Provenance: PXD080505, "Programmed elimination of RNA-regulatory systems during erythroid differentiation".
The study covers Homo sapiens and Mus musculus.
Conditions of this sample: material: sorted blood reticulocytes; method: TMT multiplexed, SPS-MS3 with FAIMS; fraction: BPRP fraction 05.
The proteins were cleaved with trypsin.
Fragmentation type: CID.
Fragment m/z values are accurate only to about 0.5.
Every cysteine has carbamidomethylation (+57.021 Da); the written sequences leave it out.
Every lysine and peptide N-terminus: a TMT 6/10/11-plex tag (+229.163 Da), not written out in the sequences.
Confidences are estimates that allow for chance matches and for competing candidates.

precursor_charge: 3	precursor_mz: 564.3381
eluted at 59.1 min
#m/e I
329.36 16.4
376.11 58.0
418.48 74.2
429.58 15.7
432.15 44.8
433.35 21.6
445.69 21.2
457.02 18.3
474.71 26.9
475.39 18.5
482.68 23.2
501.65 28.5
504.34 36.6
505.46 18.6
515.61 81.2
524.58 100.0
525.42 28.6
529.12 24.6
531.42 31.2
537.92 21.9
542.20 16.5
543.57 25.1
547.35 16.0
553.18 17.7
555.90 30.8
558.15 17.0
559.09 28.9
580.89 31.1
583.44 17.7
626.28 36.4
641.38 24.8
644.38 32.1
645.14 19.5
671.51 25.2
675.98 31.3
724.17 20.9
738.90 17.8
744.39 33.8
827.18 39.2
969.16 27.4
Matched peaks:
ion	m/z
b8(2+)	524.58
b6(2+)	418.48
y3	432.15
y5-H2O	626.28
y5	644.38
y4	531.42
b9(2+)	580.89
b7(2+)	474.71
b4	641.38
b1	329.36
Candidate: VAQIHGIVLVPCR
Probability: 98%
PTMs: only the fixed ones | Calculated mass: 1689.9915 Da | Mass error: +0.6 ppm | Matched intensity: 34% | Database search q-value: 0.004 | Source protein: Ankyrin repeat domain-containing protein 27 (Ankrd27, Q3UMR0) | Protein positions: 28-40 | Measured neutral mass: 1689.992 Da